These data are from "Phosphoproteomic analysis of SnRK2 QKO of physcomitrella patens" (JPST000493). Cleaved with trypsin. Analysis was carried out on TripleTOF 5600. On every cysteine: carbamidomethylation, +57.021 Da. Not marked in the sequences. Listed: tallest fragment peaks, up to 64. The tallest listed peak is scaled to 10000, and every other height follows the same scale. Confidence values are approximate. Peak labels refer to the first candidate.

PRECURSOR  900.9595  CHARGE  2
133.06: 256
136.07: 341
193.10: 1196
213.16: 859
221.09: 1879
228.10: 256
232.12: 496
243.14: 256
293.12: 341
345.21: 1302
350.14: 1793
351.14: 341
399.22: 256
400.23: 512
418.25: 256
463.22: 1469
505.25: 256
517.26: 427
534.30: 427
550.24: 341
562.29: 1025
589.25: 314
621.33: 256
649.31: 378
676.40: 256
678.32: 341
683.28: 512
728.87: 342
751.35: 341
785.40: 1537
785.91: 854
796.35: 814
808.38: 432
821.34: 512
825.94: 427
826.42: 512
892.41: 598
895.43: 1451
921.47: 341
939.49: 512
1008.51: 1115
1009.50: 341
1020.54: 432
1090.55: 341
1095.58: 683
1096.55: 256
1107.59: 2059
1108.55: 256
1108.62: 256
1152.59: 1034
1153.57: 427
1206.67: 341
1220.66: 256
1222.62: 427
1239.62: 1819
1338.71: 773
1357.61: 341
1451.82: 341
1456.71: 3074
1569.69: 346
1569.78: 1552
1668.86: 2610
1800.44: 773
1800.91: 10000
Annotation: y3 = 345.21; y10 = 1095.58; y11 = 1152.59; y12 = 1239.62; y13 = 1338.71; b2 = 221.09; b3 = 350.14; b4 = 463.22; b5 = 562.29; b6 = 649.31; b14 = 1456.71; b15 = 1569.78; b15^2+ = 785.40; b16 = 1668.86; y9-18 = 1020.54; y12-17 = 1222.62; b16-18^2+ = 825.94; b16-17^2+ = 826.42; a2 = 193.10; prec = 1800.91
Peptide: GYELVSGGTENHLVLVN (near certain)
Mods: none
Precursor mass error: -0.5 ppm
Neutral mass: 1799.904 Da
Specificity: one end was not made by the enzyme
Residues the ladder does not order: G1-Y2, G8-V14